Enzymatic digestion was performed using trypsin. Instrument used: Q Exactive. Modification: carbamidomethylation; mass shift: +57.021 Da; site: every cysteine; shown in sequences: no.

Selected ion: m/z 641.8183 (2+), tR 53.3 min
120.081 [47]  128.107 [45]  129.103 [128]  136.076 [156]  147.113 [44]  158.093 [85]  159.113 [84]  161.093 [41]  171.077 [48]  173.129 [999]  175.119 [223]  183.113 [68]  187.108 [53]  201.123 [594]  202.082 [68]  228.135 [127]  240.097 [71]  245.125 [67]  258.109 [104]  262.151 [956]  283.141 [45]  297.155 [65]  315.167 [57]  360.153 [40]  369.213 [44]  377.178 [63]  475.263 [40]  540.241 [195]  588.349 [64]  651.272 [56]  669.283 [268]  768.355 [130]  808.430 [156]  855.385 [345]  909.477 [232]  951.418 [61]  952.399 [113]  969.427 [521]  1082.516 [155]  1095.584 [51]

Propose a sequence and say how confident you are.
SLINSVEYDSR
Estimated probability: 99%
Other possibilities: none

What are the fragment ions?
immonium Y (136.076), y1-NH3 (158.093), internal SV-CO (159.113), a2 (173.129), y1 (175.119), b2-H2O (183.113), internal SV (187.108), b2 (201.123), internal NS (202.082), internal IN (228.135), y2-NH3 (245.125), y2 (262.151), internal INS-H2O (297.155), internal INS (315.167), y3-NH3 (360.153), y3 (377.178), y4 (540.241), y5-H2O (651.272), y5 (669.283), y6 (768.355), y7 (855.385), y8-H2O (951.418), y8-NH3 (952.399), y8 (969.427), y9 (1082.516)

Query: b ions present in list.
b2.

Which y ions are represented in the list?
y1, y2, y3, y4, y5, y6, y7, y8 and y9.

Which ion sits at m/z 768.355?
Assignment for m/z 768.355: y6, i.e. the last 6 residues (VEYDSR), charge 1+.

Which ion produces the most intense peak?
Ion a2 is the peak at m/z 173.129: the first 2 residues (SL), charge 1+, minus CO.